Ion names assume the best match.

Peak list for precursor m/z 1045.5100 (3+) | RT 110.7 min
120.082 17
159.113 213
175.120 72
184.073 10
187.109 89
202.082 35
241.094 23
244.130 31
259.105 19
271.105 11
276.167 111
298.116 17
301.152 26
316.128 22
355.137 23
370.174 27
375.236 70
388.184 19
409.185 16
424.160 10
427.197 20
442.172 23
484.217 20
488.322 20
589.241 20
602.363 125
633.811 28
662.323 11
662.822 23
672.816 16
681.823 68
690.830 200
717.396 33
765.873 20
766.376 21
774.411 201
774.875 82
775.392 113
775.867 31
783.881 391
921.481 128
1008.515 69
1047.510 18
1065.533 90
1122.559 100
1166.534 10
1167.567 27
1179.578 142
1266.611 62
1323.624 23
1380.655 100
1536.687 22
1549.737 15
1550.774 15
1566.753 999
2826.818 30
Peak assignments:
120.08 Imm-F
159.11 int(SV-CO)
175.12 y(1)
184.07 int(GGS-H2O)
187.11 int(SV)
202.08 int(GGS)
244.13 int(SVG)
259.11 int(GGSG)
276.17 y(2)
301.15 int(SVGG)
375.24 y(3)
488.32 y(4)
602.36 y(5)
633.81 y(13)(2+)
662.32 y(14)(2+)
681.82 y(15)-H2O(2+)
690.83 y(15)(2+)
717.40 y(6)
774.41 y(7)
774.88 y(17)-H2O(2+)
783.88 y(17)(2+)
921.48 y(8)
1008.52 y(9)
1065.53 y(10)
1122.56 y(11)
1179.58 y(12)
1266.61 y(13)
1323.62 y(14)
1380.66 y(15)
1549.74 y(17)-NH3
1550.77 b(15)-H2O
1566.75 y(17)
Hits:
  (+42.01)-SGSSASSVTVTRSYRSVGGSGGGSFGDNLVTR [near certain, 99%]
Modifications: acetylation on the N-terminus
Elemental formula: C128H208N42O50
Monoisotopic mass: 3133.5024 Da
Organism: Homo sapiens

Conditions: The sample comes from Homo sapiens. Recorded for this sample: material: cells; extract: HLA class I bound peptides (immunoprecipitation); fraction: SCX fraction 1. For these spectra the fragmentation method was HCD.